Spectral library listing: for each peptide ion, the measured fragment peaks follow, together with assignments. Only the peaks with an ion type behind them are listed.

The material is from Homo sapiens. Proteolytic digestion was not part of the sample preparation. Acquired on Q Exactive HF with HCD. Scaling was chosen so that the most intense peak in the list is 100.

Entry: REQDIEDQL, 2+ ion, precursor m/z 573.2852
(84.0458,20) imm E-H2O,(86.0979,100) imm L/I,(88.0408,4) imm D,(101.0724,11) imm Q,(102.0564,16) imm E
(112.0883,3) imm R-NH3,(132.1034,16) y1,(242.1525,5) y2-H2O,(243.1364,23) y2-NH3,(358.1638,5) y3-NH3
(529.2409,24) b4,(642.3262,16) b5,(743.3777,3) a6,(771.3655,14) b6,(886.3926,11) b7
(1014.4630,3) b8
Match confidence: 85%
Could also be: SVQVPMEDQI (5%)

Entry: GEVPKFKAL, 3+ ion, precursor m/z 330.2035
(70.0665,45) imm P,(72.0822,58) imm V,(84.0458,10) imm E-H2O,(84.0822,13) imm K-NH3,(86.0978,40) imm L/I
(102.0564,20) imm E,(120.0822,5) imm F,(132.1033,19) y1,(159.0780,52) a2,(187.0732,30) b2
(203.1412,8) y2,(295.1920,4) y5-NH3 2+,(303.7052,5) y5 2+,(347.2111,5) int FKA,(352.2319,100) y6 2+
(373.2269,5) int PKF,(401.7665,10) y7 2+,(478.3071,14) y4,(501.3235,7) int PKFK,(572.3610,5) int PKFKA
(606.4026,13) y5,(703.4566,13) y6
Match confidence: 99%